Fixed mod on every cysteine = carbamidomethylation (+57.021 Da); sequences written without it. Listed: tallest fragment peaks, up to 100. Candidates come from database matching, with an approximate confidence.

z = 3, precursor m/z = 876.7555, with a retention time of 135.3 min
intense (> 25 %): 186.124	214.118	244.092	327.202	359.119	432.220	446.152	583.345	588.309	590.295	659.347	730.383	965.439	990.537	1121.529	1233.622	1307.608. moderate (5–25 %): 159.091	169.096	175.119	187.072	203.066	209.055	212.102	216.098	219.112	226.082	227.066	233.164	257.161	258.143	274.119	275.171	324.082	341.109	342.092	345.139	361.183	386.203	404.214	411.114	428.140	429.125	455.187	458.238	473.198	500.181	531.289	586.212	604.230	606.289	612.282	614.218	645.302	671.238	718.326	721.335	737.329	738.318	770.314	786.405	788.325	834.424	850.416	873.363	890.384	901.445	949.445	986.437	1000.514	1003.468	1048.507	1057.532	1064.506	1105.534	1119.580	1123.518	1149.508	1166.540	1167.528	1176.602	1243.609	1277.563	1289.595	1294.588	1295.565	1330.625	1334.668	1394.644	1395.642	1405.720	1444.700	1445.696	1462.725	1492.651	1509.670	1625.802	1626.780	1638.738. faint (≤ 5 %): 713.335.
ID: NVIMGNTCLYGATGGELFAAGVAGER (99%)
Molecular formula: C112H178N32O37S2
Calculated monoisotopic mass: 2627.2472 Da
Precursor error: -1.0 ppm
Backbone bonds with an ion: 19 of 25
From protein: Glutamate synthase [NADPH] large chain (gltB, O67512)
Organism: Aquifex aeolicus
Measured neutral mass: 2627.245 Da
Residues the ladder does not order: N1-V2, G5-C8, L17-F18, G24-E25
Ions assigned:
y1 175.119
a2 186.124
int. GE 187.072
b2 214.118
int. NT 216.098
int. FA 219.112
b3 327.202
int. TGGE 345.139
y3 361.183
y4 432.220
b4 458.238
y5 531.289
y6 588.309
b6-NH3 612.282
y7 659.347
b7-NH3 713.335
y8 730.383
b8-NH3 873.363
b8 890.384
b9-NH3 986.437
y10 990.537
b9 1003.468
y21-H2O++ 1048.507
y11 1119.580
b10-NH3 1149.508
b10 1166.540
y12 1176.602
y13 1233.622
b12-NH3 1277.563
b12 1294.588
y14 1334.668
b13 1395.642
y15 1405.720
y16-NH3 1445.696
y16 1462.725
b15-NH3 1492.651
b15 1509.670
y17 1625.802
b16 1638.738
Another precursor seems to contribute: DQDSWGVDLM(ox)WEQK [z=2] - b2 244.092, y2 275.171, b3 359.119, y3 404.214, b4 446.152, y4 590.295, y5 737.329, b7 788.325, y6 850.416, y7 965.439, y8 1064.506, y9 1121.529, y10 1307.608, y11 1394.644

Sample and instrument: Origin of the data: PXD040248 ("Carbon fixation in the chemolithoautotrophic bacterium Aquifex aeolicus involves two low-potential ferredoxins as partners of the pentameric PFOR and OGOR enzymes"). Derived from Aquifex aeolicus. Recorded for this sample: strain: VF5; material: cells; medium: SME mineral medium with thiosulfate under H2/CO2; time: late exponential phase; extract: total protein extract (5% SDS), S-Trap digestion. The digesting enzyme was trypsin. Fragment spectra were generated by HCD and measured on Q Exactive.